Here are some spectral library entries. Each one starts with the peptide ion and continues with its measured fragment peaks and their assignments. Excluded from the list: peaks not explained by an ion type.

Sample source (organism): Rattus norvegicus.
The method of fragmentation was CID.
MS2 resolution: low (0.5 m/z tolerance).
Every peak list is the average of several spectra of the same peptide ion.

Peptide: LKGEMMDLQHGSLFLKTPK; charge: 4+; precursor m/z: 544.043
345.30(7) = y3
367.30(18) = y6++
473.30(37) = y4
474.30(10) = y4 M+1
530.20(13) = b14+++
568.00(10) = b15+++
586.40(34) = y5
587.40(9) = y5 M+1
655.30(11) = b12-H2O++
664.50(25) = b12++
712.10(11) = b13-H2O++
720.80(100) = b13++
733.50(18) = y6
734.40(6) = y6 M+1
742.40(20) = y13++
794.60(88) = b14++
Chance of being right: 99%

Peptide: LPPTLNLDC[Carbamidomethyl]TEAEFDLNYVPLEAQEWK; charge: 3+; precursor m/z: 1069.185
661.40(4) = y5
749.40(3) = b7
903.50(3) = y7
1000.50(85) = y8
1001.50(26) = y8 M+1
1032.40(8) = y17-NH3++ or y17-H2O++
1054.10(100) = b18++
1099.50(23) = y9
1100.60(10) = y9 M+1
1103.60(38) = b19++
1262.60(7) = y10
1454.60(8) = b13
1455.70(3) = b13 M+1
1601.70(4) = b14
1716.80(3) = b15
Chance of being right: 99%

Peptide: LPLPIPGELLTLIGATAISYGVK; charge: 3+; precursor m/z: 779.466
303.40(7) = y3
466.40(37) = y4
467.30(5) = y4 M+1
534.40(10) = b5
553.40(31) = y5
620.50(22) = b12-H2O++
629.60(12) = b12++
666.40(46) = y6
667.40(11) = y6 M+1
686.10(24) = b13++
714.40(16) = b14++
737.50(23) = y7
738.50(8) = y7 M+1
750.20(18) = b15++
760.60(5) = y15++
791.50(8) = b16-H2O++
800.70(15) = b16++
817.70(2) = b8
827.30(96) = b17-H2O++
836.10(13) = b17++
838.60(10) = y8
839.60(4) = y8 M+1
891.50(7) = y9-H2O
892.70(74) = b18++
909.50(9) = y9
910.50(3) = y9 M+1
936.30(54) = b19++
948.70(12) = y10-H2O
949.60(5) = y10-H2O M+1
966.40(30) = y10
1008.90(21) = b20-H2O++
1046.40(26) = b21++
1096.00(100) = b22++
1126.80(6) = b11-H2O
1144.70(3) = b11
1145.70(2) = b11 M+1
1257.70(12) = b12
1258.80(5) = b12 M+1
1370.90(7) = b13
1371.90(4) = b13 M+1
Chance of being right: 99%